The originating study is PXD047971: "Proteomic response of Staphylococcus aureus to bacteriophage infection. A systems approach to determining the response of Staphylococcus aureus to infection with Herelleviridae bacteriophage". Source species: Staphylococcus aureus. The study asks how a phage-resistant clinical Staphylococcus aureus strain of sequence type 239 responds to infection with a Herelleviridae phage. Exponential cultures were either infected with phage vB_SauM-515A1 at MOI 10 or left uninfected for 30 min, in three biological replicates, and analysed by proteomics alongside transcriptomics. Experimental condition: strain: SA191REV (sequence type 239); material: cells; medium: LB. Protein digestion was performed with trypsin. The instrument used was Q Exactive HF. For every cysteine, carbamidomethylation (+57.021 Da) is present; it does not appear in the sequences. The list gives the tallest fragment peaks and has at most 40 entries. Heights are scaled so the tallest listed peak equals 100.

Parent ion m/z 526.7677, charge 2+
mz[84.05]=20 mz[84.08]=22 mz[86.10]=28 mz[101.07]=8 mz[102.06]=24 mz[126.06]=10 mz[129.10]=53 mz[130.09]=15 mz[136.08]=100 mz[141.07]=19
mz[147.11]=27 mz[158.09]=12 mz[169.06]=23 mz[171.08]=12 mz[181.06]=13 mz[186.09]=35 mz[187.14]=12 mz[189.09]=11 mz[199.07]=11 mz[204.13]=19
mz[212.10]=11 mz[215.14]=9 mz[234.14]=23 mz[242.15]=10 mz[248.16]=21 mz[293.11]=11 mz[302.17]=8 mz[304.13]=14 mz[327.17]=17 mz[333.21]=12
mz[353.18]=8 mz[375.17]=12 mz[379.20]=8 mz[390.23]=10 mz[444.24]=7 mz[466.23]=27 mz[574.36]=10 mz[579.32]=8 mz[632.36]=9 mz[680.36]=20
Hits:
  ESGVTISMTK, almost certain, 99%
Molecular formula: C43H77N11O17S
Backbone bonds with an ion: 6 of 9
Species: Staphylococcus aureus
Precursor neutral mass: 1051.521 Da
Fragment matches: 84.05 [immonium E-18], 84.08 [immonium K-17], 86.10 [immonium L/I], 102.06 [a1], 129.10 [y1-18], 130.09 [y1-17], 147.11 [y1], 189.09 [a2], 199.07 [b2-18], 248.16 [y2], 302.17 [internal-TIS], 379.20 [y3], 466.23 [y4], 579.32 [y5], 680.36 [y6]